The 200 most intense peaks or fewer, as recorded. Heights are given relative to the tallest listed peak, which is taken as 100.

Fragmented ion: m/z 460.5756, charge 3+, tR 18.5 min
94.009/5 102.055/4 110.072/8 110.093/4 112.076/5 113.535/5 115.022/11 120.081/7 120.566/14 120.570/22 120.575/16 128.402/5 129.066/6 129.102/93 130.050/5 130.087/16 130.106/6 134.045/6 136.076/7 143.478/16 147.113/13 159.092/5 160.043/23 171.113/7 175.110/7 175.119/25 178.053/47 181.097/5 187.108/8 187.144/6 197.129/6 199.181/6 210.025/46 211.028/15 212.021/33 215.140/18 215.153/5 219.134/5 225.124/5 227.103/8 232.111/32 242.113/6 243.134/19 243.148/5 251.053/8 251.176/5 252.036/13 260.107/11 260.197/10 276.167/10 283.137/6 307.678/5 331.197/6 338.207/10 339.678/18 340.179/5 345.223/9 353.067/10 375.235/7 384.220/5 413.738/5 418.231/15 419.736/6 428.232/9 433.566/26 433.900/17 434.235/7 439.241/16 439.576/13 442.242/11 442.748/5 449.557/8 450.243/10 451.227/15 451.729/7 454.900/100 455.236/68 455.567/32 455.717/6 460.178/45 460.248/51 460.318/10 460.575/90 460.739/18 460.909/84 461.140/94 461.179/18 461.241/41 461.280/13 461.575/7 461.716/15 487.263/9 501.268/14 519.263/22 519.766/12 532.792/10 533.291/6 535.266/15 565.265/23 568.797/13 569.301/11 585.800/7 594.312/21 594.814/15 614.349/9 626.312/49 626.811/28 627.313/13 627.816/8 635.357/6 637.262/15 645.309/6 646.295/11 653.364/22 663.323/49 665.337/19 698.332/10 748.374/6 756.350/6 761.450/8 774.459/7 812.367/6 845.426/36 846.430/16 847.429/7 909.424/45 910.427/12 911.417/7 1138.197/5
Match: KDVKPM(+15.99)SQQFR
ID confidence: fair
Other possibilities: none found
Measured neutral mass: 1378.705 Da
Ions assigned:
- immonium F, 120.081
- y1, 175.119
- b2-NH3, 227.103
- precursor-CH4SO+++, 439.241
- precursor-CH4SO+++ M+1, 439.576
- y3, 450.243
- precursor-NH3+++, 454.900
- precursor-NH3+++ M+1, 455.236
- precursor-NH3+++ M+2, 455.567
- precursor+++, 460.575
- precursor+++ M+1, 460.909
- precursor+++ M+2, 461.241
- precursor+++ M+3, 461.575
- y8-CH4SO++, 487.263
- y8++, 519.263
- y8++ M+1, 519.766
- y9++, 568.797
- y9++ M+1, 569.301
- y10-CH4SO++, 594.312
- y10-CH4SO++ M+1, 594.814
- y10++, 626.312
- y10++ M+1, 626.811
- y10++ M+2, 627.313
- y10++ M+3, 627.816
- y5, 665.337
- y6-CH4SO, 748.374
- y6, 812.367
- y7-CH4SO, 845.426
- y7-CH4SO M+1, 846.430
- y7-CH4SO M+2, 847.429
- y7, 909.424
- y7 M+1, 910.427

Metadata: The sample was taken from Caenorhabditis elegans. The sample: treatment: BS3 cross-linking; dose: 0.5 mM BS3; extract: in-gel trypsin digest of cross-linked bands. Enzymatic digestion was performed using trypsin. Measured on Orbitrap Ascend.